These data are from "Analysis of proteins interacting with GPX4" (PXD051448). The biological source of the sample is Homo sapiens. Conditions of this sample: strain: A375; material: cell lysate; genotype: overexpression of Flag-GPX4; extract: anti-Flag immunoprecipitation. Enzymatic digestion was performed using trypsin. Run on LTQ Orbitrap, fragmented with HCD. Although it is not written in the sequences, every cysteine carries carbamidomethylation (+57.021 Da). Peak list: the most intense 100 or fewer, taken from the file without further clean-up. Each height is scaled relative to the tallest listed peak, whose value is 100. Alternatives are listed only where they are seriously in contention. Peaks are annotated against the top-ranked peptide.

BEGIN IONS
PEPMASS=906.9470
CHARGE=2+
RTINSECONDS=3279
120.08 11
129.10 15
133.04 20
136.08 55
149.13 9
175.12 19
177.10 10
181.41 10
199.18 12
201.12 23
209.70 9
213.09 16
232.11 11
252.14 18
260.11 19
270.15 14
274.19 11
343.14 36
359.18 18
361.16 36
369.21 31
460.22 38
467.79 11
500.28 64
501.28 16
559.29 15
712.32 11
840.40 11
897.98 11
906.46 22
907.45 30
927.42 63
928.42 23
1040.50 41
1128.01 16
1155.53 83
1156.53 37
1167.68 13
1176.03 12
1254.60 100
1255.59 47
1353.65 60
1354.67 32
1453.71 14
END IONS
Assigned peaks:
* 175.12 = y1 +R
* 274.19 = y2 +V
* 500.28 = y4 +PE
* 712.32 = y6 +N[Ammonia-loss]D
* 927.42 = y8 +SQ
* 1040.50 = y9 +I
* 1155.53 = y10 +D
* 1254.60 = y11 +V
* 1353.65 = y12 +V
* 201.12 = b2 +VT
* 361.16 = b3 +C
* 460.22 = b4 +V
* 559.29 = b5 +V
* 343.14 = b3-H2O
* 213.09 = int DP
* 232.11 = int CV-CO
* 260.11 = int CV
* 359.18 = int CVV
* 133.04 = immonium C(cam)
* 501.28 = y4 M+1
* 928.42 = y8 M+1
* 1156.53 = y10 M+1
Best hit: VTCVVVDISQN[Ammonia-loss]DPEVR
Probability: 60%
Other possibilities: VTCVVVDISQ[Ammonia-loss]NDPEVR (prob. 15%)
The site of the modification is ambiguous.